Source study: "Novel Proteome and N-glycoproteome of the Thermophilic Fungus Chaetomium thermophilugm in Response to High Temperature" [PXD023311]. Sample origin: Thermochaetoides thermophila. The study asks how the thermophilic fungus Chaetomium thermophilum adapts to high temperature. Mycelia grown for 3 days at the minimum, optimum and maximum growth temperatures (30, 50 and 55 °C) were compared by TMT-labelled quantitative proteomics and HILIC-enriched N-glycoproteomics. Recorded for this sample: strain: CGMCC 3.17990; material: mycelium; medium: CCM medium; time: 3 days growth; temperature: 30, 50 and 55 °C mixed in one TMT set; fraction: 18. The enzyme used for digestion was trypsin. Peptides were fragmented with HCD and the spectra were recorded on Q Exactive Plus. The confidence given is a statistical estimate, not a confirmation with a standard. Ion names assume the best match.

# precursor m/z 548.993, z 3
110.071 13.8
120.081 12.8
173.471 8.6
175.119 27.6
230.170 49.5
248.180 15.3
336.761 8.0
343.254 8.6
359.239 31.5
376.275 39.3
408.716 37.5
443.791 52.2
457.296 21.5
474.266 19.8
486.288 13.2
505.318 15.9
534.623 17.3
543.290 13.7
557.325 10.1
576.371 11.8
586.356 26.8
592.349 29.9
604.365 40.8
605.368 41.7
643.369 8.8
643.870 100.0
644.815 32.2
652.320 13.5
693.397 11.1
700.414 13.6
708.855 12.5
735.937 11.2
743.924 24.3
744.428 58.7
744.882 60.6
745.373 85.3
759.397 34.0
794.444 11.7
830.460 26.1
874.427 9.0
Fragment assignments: [(175.119, "y1"), (230.170, "tag ion"), (359.239, "y3"), (443.791, "b4 2+"), (474.266, "y4"), (586.356, "b7 2+"), (643.870, "b8 2+"), (700.414, "b9 2+"), (735.937, "b10 2+"), (759.397, "y7"), (874.427, "y8")]
Matches:
1. [TMT6plex]-K[TMT6plex]LADLGDDLAR (confidence 0.99)
Theoretical neutral mass: 1643.9612 Da
Share of listed intensity explained: 35%
Cleavages seen: 6 of 10
From protein: WW domain-containing protein (CTHT_0074530, G0SI52)
Residues: 6-16
Protein's organism: Chaetomium thermophilum
Neutral mass: 1643.957 Da